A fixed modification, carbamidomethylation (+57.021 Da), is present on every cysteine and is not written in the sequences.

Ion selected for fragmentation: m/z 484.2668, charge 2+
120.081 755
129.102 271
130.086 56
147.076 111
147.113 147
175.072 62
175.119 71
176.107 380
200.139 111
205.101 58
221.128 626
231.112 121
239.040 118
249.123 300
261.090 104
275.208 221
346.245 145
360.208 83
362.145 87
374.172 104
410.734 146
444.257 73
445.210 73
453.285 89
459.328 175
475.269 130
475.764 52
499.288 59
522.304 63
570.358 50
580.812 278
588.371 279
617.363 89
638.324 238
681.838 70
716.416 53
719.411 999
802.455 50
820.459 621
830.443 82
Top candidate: FTMELAKK (0.99)
Mods: none | Formula: C44H74N10O12S | Calculated mass: 966.5208 Da | Precursor error: -1.9 ppm | Share of listed intensity explained: 72% | Protein match: Glutamate dehydrogenase 1, mitochondrial (Glud1, P26443) | Measured neutral mass: 966.519 Da | Order not shown by the fragments: none
Labelled peaks: y_6 at 719.411; immonium F at 120.081; a_2 at 221.128; y_7 at 820.459; b_2 at 249.123; y_5 at 588.371; y_1-18 at 129.102; y_2 at 275.208; y_4 at 459.328; y_1 at 147.113; y_7(2+) at 410.734; y_3 at 346.245; b_2-18 at 231.112; int AK at 200.139; int MEL at 374.172; int ME at 261.090; y_6(2+) at 360.208; int MELA at 445.210; y_1-17 at 130.086; y_7-18 at 802.455; y_5-18 at 570.358

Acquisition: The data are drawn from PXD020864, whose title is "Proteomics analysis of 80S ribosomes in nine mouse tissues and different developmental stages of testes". Taxon: Mus musculus. The sample was digested using trypsin. Fragmentation by HCD; spectra measured on Orbitrap Fusion Lumos.